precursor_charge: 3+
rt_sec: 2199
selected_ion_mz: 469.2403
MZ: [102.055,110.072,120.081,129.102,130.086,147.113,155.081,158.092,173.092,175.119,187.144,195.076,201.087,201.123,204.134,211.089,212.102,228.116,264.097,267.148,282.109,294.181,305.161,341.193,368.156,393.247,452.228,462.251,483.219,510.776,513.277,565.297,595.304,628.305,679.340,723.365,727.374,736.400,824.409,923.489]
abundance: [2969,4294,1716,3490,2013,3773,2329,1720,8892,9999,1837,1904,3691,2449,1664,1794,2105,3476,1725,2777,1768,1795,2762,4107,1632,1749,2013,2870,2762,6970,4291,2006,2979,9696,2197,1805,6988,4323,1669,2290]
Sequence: NPSSPPVVDTAHGK 99%
PTMs: none
Molecular formula: C60H96N18O21
Mass error: -0.5 ppm
Share of listed intensity explained: 62%
Cleavages seen: 9 of 13
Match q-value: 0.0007
Protein: Carboxylesterase 1F (Ces1f, Q91WU0)
Location: 19-32
Protein's organism: Mus musculus
Neutral mass: 1404.699 Da
Cleavage: one end was not made by the enzyme
Residues whose order the peaks leave open: N1-P2, P6-V7, T10-A11
Fragment assignments:
- y1, 147.113
- y2, 204.134
- y3, 341.193
- y5, 513.277
- y6, 628.305
- y7, 727.374
- y9, 923.489
- y9^2, 462.251
- y10^2, 510.776
- b2, 212.102
- b5, 483.219
- b7, 679.340
- y1-18, 129.102
- y1-17, 130.086
- b2-17, 195.076
- b3-17, 282.109
- b4-18, 368.156
- internal-TA-18, 155.081
- internal-TA, 173.092
- internal-PPV, 294.181
- internal-PPVV, 393.247
- internal-PSSPPV, 565.297
- imm. H, 110.072

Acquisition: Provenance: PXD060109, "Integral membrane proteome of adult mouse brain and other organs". In terms of species, the sample is from Mus musculus. Sample details: genotype: wild type; material: kidney; extract: integral membrane fraction (carbonate-extracted); time: adult. Protein digestion was performed with trypsin.